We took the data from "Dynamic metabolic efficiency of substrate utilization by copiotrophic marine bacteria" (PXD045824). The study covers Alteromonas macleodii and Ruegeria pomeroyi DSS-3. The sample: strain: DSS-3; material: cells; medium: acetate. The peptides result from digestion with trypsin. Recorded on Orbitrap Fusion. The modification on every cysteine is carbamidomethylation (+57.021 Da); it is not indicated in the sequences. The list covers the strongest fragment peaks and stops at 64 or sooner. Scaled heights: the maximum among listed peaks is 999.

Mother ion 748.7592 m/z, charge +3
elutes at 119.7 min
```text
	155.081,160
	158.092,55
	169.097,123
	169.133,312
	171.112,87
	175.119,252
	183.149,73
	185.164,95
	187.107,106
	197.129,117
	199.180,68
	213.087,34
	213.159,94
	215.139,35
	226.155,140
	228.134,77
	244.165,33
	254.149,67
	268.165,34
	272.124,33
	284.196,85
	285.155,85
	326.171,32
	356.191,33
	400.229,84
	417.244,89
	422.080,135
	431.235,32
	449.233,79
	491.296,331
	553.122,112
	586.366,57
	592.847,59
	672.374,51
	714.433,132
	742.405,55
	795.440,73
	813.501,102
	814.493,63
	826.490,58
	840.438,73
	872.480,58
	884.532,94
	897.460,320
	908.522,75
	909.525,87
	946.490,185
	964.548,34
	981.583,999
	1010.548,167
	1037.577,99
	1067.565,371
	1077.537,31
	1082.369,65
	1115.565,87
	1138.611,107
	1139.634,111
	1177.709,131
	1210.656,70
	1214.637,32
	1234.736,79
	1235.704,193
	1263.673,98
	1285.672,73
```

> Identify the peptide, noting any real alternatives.
AGVRPEVMGIGPVPAVQNLLAR (prob. 98%)

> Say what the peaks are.
ion	m/z
y(1)	175.119
y(5)	586.366
y(8)	884.532
y(9)	981.583
y(9)^2	491.296
y(11)	1177.709
y(12)	1234.736
b(3)	228.134
b(8)	840.438
b(9)	897.460
b(9)^2	449.233
b(10)	1010.548
b(11)	1067.565
y(1)-NH3	158.092
y(9)-NH3	964.548
internal-GP	155.081
internal-PA	169.097
internal-PV-CO	169.133
internal-GI	171.112
internal-PV	197.129
internal-GPV	254.149
internal-IGP	268.165
internal-PEV	326.171
internal-QNL	356.191